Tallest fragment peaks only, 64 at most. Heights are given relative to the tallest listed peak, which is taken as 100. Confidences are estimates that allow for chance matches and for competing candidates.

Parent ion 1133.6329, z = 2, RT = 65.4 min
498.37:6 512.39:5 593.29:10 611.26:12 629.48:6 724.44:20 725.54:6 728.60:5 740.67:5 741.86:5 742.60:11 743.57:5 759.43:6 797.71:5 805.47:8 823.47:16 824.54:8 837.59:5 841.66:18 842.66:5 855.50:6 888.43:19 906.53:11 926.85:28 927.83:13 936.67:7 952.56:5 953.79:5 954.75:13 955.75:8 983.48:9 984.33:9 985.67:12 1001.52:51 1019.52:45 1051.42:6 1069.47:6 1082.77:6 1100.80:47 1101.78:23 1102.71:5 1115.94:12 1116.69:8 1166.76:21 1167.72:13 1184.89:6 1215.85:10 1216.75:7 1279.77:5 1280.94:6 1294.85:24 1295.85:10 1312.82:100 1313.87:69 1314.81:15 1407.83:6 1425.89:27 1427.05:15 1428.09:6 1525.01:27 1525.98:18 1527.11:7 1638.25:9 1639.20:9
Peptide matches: {"EAVDTLIVIPN[Deamidated]DRILEIVDK": "confident, 98%"}
Molecular formula: C101H172N24O34
Error: +2.0 ppm
Explained intensity: 62%
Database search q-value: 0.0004
From protein: Cell division protein FtsZ (ftsZ, P17865)
Protein positions: 156-175
Organism: Bacillus subtilis
Precursor neutral mass: 2265.251 Da
Annotation:
498.37: b5-H2O
629.48: b6
724.44: b7-H2O
742.60: b7
743.57: b7 M+1
841.66: b8
842.66: b8 M+1
926.85: y16++
936.67: b9-H2O
954.75: b9
955.75: b9 M+1
985.67: y8
1069.47: y19++
1082.77: y9-H2O
1100.80: y9
1101.78: y9 M+1
1166.76: b11
1167.72: b11 M+1
1215.85: y10
1216.75: y10 M+1
1294.85: y11-H2O
1312.82: y11
1313.87: y11 M+1
1407.83: y12-H2O
1425.89: y12
1427.05: y12 M+1
1525.01: y13
1525.98: y13 M+1
1638.25: y14
1639.20: y14 M+1

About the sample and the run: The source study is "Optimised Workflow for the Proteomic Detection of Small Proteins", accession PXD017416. The sample is from Bacillus subtilis subsp. subtilis str. 168. Sample conditions: strain: 168 trp+; material: cells (intracellular proteins); extract: Lys-C digest; method: LTQ Orbitrap Elite, CID. Fragmentation mode: CID. MS2 resolution: low (0.5 m/z tolerance).